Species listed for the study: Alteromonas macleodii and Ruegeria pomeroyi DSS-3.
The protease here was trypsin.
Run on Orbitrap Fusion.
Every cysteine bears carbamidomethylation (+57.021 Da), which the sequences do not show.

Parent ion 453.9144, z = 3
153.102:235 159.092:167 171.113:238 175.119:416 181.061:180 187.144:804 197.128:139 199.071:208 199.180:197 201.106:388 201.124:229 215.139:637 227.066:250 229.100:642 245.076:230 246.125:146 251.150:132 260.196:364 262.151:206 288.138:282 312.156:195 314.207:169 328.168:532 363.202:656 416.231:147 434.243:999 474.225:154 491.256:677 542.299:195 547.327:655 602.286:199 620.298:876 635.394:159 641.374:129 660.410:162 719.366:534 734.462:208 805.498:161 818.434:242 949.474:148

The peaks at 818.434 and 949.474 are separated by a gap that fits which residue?
The spacing of 131.040 matches methionine (M), whose residue mass is 131.040.

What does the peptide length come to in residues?
12 amino acid residues.

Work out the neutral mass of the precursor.
A neutral mass of 1358.721 Da follows from (m/z − 1.00728) × 3.

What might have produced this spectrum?
TLVPMVVEQTSR
Match confidence: high

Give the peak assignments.
y1 at 175.119, a2 at 187.144, b2-H2O at 197.128, int. PM-CO at 201.106, b2 at 215.139, int. PM at 229.100, y2 at 262.151, b3 at 314.207, int. VPM at 328.168, y3 at 363.202, y4-NH3 at 474.225, y4 at 491.256, b5 at 542.299, y5-H2O at 602.286, y5 at 620.298, b6 at 641.374, y6 at 719.366, y7 at 818.434, y8 at 949.474